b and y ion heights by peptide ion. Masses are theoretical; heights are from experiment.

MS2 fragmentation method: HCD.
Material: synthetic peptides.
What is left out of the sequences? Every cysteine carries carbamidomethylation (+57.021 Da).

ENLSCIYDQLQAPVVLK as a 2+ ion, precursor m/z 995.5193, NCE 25
> peak 147.113 160 <y1>
> peak 244.093 238 <b2>
> peak 260.197 381 <y2>
> peak 357.177 150 <b3>
> peak 359.265 297 <y3>
> peak 444.209 41 <b4>
> peak 555.386 935 <y5>
> peak 604.240 99 <b5>
> peak 626.424 559 <y6>
> peak 717.324 159 <b6>
> peak 754.482 274 <y7>
> peak 773.919 40 <y13²⁺>
> peak 867.566 231 <y8>
> peak 880.387 107 <b7>
> peak 1110.652 528 <y10>
> peak 1123.472 83 <b9>
> peak 1236.557 160 <b10>
> peak 1273.715 999 <y11>
> peak 1364.615 108 <b11>
> peak 1386.799 335 <y12>
> peak 1435.652 321 <b12>
> peak 1546.830 269 <y13>
> peak 1633.862 204 <y14>
> peak 1730.842 31 <b15>

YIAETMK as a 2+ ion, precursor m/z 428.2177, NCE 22
> peak 147.113 13 <y1>
> peak 277.155 200 <b2>
> peak 278.153 25 <y2>
> peak 346.686 12 <y6²⁺>
> peak 348.192 11 <b3>
> peak 379.201 27 <y3>
> peak 477.234 1 <b4>
> peak 508.244 35 <y4>
> peak 578.282 1 <b5>
> peak 579.281 999 <y5>
> peak 692.365 135 <y6>

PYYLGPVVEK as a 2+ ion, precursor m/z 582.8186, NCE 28
> peak 147.113 74 <y1>
> peak 261.123 470 <b2>
> peak 276.155 62 <y2>
> peak 286.176 999 <y5²⁺>
> peak 375.224 47 <y3>
> peak 424.187 315 <b3>
> peak 537.271 83 <b4>
> peak 571.345 63 <y5>
> peak 594.292 25 <b5>
> peak 628.366 375 <y6>
> peak 741.451 223 <y7>
> peak 889.482 26 <b8>
> peak 904.514 578 <y8>
> peak 1067.577 192 <y9>

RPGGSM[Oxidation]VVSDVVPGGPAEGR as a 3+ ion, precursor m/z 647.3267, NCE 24
> peak 175.119 6 <y1>
> peak 232.140 22 <y2>
> peak 351.174 20 <b7²⁺>
> peak 370.688 717 <y8²⁺>
> peak 400.708 70 <b8²⁺>
> peak 420.222 58 <y9²⁺>
> peak 444.224 25 <b9²⁺>
> peak 455.236 7 <b5>
> peak 501.737 323 <b10²⁺>
> peak 529.273 31 <y5>
> peak 551.271 372 <b11²⁺>
> peak 586.294 33 <y6>
> peak 600.806 206 <b12²⁺>
> peak 602.271 10 <b6>
> peak 643.316 66 <y7>
> peak 649.332 14 <b13²⁺>
> peak 701.340 38 <b7>
> peak 740.369 999 <y8>
> peak 786.888 16 <y16²⁺>
> peak 800.408 48 <b8>
> peak 839.437 70 <y9>
> peak 887.440 28 <b9>
> peak 1002.467 144 <b10>
> peak 1053.532 12 <y11>
> peak 1101.536 142 <b11>
> peak 1140.564 15 <y12>
> peak 1200.604 198 <b12>

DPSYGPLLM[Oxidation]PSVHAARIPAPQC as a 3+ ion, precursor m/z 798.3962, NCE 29
> peak 179.048 225 <y1>
> peak 213.087 414 <b2>
> peak 300.119 836 <b3>
> peak 307.107 30 <y2>
> peak 404.160 601 <y3>
> peak 421.221 14 <y7²⁺>
> peak 463.182 129 <b4>
> peak 475.197 37 <y4>
> peak 520.204 437 <b5>
> peak 560.788 115 <y10²⁺>
> peak 572.250 279 <y5>
> peak 610.322 19 <y11²⁺>
> peak 653.838 13 <y12²⁺>
> peak 685.334 52 <y6>
> peak 702.364 304 <y13²⁺>
> peak 705.840 12 <b13²⁺>
> peak 730.341 47 <b7>
> peak 741.358 12 <b14²⁺>
> peak 775.882 239 <y14²⁺>
> peak 776.877 52 <b15²⁺>
> peak 832.424 228 <y15²⁺>
> peak 841.435 57 <y7>
> peak 843.425 53 <b8>
> peak 888.966 61 <y16²⁺>
> peak 912.472 125 <y8>
> peak 937.492 662 <y17²⁺>
> peak 966.003 999 <y18²⁺>
> peak 983.509 172 <y9>
> peak 990.460 31 <b9>
> peak 995.514 22 <b19²⁺>
> peak 1047.535 206 <y19²⁺>
> peak 1091.051 114 <y20²⁺>
> peak 1120.568 212 <y10>
> peak 1219.636 37 <y11>
> peak 1306.668 29 <y12>
> peak 1403.721 432 <y13>
> peak 1550.757 52 <y14>

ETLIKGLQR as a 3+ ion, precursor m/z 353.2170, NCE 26
> peak 175.119 119 <y1>
> peak 231.098 23 <b2>
> peak 237.145 14 <y4²⁺>
> peak 293.184 95 <b5²⁺>
> peak 301.193 999 <y5²⁺>
> peak 303.178 418 <y2>
> peak 357.735 920 <y6²⁺>
> peak 414.277 591 <y7²⁺>
> peak 416.262 82 <y3>
> peak 464.801 106 <y8²⁺>
> peak 473.283 940 <y4>
> peak 601.378 445 <y5>
> peak 714.462 55 <y6>

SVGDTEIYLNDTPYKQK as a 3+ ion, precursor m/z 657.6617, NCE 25
> peak 147.113 15 <y1>
> peak 187.108 248 <b2>
> peak 244.129 24 <b3>
> peak 275.171 17 <y2>
> peak 332.195 4 <y5²⁺>
> peak 359.156 19 <b4>
> peak 382.719 7 <y6²⁺>
> peak 403.266 6 <y3>
> peak 460.204 7 <b5>
> peak 497.254 9 <y8²⁺>
> peak 553.796 10 <y9²⁺>
> peak 589.246 3 <b6>
> peak 635.327 42 <y10²⁺>
> peak 663.382 40 <y5>
> peak 691.869 48 <y11²⁺>
> peak 702.330 7 <b7>
> peak 756.391 37 <y12²⁺>
> peak 764.430 33 <y6>
> peak 806.914 91 <y13²⁺>
> peak 864.428 51 <y14²⁺>
> peak 879.457 18 <y7>
> peak 892.939 999 <y15²⁺>
> peak 942.473 7 <y16²⁺>
> peak 993.500 34 <y8>
> peak 1106.584 30 <y9>
> peak 1269.647 38 <y10>

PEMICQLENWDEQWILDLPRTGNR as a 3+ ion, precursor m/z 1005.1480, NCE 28
> peak 175.119 58 <y1>
> peak 227.103 784 <b2>
> peak 346.183 21 <y3>
> peak 350.696 96 <y6²⁺>
> peak 358.143 883 <b3>
> peak 407.238 466 <y7²⁺>
> peak 447.231 41 <y4>
> peak 464.752 85 <y8²⁺>
> peak 471.227 252 <b4>
> peak 521.294 138 <y9²⁺>
> peak 577.836 78 <y10²⁺>
> peak 631.258 103 <b5>
> peak 670.875 97 <y11²⁺>
> peak 700.385 39 <y6>
> peak 734.905 84 <y12²⁺>
> peak 759.316 131 <b6>
> peak 799.426 277 <y13²⁺>
> peak 813.469 440 <y7>
> peak 856.939 158 <y14²⁺>
> peak 872.400 95 <b7>
> peak 928.496 22 <y8>
> peak 949.979 235 <y15²⁺>
> peak 1001.443 61 <b8>
> peak 1007.000 379 <y16²⁺>
> peak 1071.522 487 <y17²⁺>
> peak 1115.486 28 <b9>
> peak 1128.064 485 <y18²⁺>
> peak 1192.093 335 <y19²⁺>
> peak 1272.108 999 <y20²⁺>
> peak 1301.565 25 <b10>
> peak 1328.651 288 <y21²⁺>
> peak 1394.171 287 <y22²⁺>
> peak 1416.592 17 <b11>
> peak 1458.692 89 <y23²⁺>
> peak 1597.844 22 <y13>

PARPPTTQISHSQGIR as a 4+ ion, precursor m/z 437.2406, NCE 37
> peak 169.097 94 <b2>
> peak 175.119 435 <y1>
> peak 211.629 244 <b4²⁺>
> peak 288.203 58 <y2>
> peak 325.198 192 <b3>
> peak 345.224 264 <y3>
> peak 349.191 265 <y6²⁺>
> peak 392.707 115 <y7²⁺>
> peak 422.251 58 <b4>
> peak 425.226 152 <b12³⁺>
> peak 425.233 152 <b8²⁺>
> peak 473.283 261 <y4>
> peak 550.301 101 <y15³⁺>
> peak 560.315 999 <y5>
> peak 563.802 82 <y10²⁺>
> peak 620.352 69 <b6>
> peak 697.374 389 <y6>
> peak 711.378 67 <y13²⁺>
> peak 784.406 576 <y7>
> peak 786.418 70 <b15²⁺>
> peak 849.458 154 <b8>
> peak 897.490 232 <y8>

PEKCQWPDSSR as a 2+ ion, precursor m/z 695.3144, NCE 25
> peak 175.119 68 <y1>
> peak 227.103 143 <b2>
> peak 349.183 483 <y3>
> peak 355.198 143 <b3>
> peak 515.228 145 <b4>
> peak 561.263 890 <y5>
> peak 582.267 999 <y9²⁺>
> peak 646.788 283 <y10²⁺>
> peak 747.342 398 <y6>
> peak 829.366 504 <b6>
> peak 875.401 288 <y7>
> peak 1035.431 772 <y8>
> peak 1041.446 136 <b8>
> peak 1163.526 118 <y9>

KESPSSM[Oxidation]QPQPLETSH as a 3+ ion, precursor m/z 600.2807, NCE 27
> peak 156.077 68 <y1>
> peak 243.109 43 <y2>
> peak 258.145 24 <b2>
> peak 308.650 2 <b6²⁺>
> peak 342.172 250 <y6²⁺>
> peak 344.156 85 <y3>
> peak 345.177 148 <b3>
> peak 382.168 49 <b7²⁺>
> peak 406.201 6 <y7²⁺>
> peak 442.230 18 <b4>
> peak 446.197 166 <b8²⁺>
> peak 454.727 321 <y8²⁺>
> peak 473.199 76 <y4>
> peak 494.724 132 <b9²⁺>
> peak 518.757 12 <y9²⁺>
> peak 529.262 72 <b5>
> peak 558.753 135 <b10²⁺>
> peak 586.283 45 <y5>
> peak 592.274 5 <y10²⁺>
> peak 607.280 8 <b11²⁺>
> peak 616.294 67 <b6>
> peak 635.790 3 <y11²⁺>
> peak 663.822 3 <b12²⁺>
> peak 683.336 999 <y6>
> peak 727.833 32 <y13²⁺>
> peak 728.343 20 <b13²⁺>
> peak 763.329 129 <b7>
> peak 771.349 9 <y14²⁺>
> peak 811.394 12 <y7>
> peak 891.388 342 <b8>
> peak 908.447 205 <y8>
> peak 988.440 7 <b9>
> peak 1036.506 3 <y9>
> peak 1116.499 37 <b10>

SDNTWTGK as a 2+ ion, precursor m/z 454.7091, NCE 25
> peak 147.113 79 <y1>
> peak 203.066 597 <b2>
> peak 204.134 279 <y2>
> peak 305.182 333 <y3>
> peak 317.109 62 <b3>
> peak 353.680 35 <y6²⁺>
> peak 418.157 99 <b4>
> peak 491.261 365 <y4>
> peak 592.309 358 <y5>
> peak 706.352 999 <y6>
> peak 821.379 220 <y7>

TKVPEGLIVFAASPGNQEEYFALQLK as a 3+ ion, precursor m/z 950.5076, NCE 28
> peak 147.113 138 <y1>
> peak 230.150 181 <b2>
> peak 260.197 153 <y2>
> peak 329.218 217 <b3>
> peak 388.255 162 <y3>
> peak 469.289 73 <b9²⁺>
> peak 501.340 139 <y4>
> peak 572.377 167 <y5>
> peak 578.342 71 <b11²⁺>
> peak 657.377 72 <b13²⁺>
> peak 719.445 174 <y6>
> peak 725.419 109 <b7>
> peak 768.888 999 <y13²⁺>
> peak 812.404 246 <y14²⁺>
> peak 838.503 150 <b8>
> peak 882.508 185 <y7>
> peak 937.572 189 <b9>
> peak 1011.551 261 <y8>
> peak 1084.640 120 <b10>
> peak 1140.594 294 <y9>
> peak 1226.714 135 <b12>
> peak 1313.746 328 <b13>
> peak 1536.769 232 <y13>
> peak 1623.801 98 <y14>

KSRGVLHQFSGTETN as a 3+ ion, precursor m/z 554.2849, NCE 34
> peak 133.061 999 <y1>
> peak 234.108 298 <y2>
> peak 389.738 124 <b7²⁺>
> peak 453.767 270 <b8²⁺>
> peak 527.301 200 <b9²⁺>
> peak 528.325 55 <b5>
> peak 570.817 107 <b10²⁺>
> peak 599.328 185 <b11²⁺>
> peak 649.852 209 <b12²⁺>
> peak 714.373 366 <b13²⁺>
> peak 764.897 130 <b14²⁺>
> peak 766.876 21 <y14²⁺>
> peak 778.468 155 <b7>
> peak 906.527 72 <b8>
> peak 1053.595 17 <b9>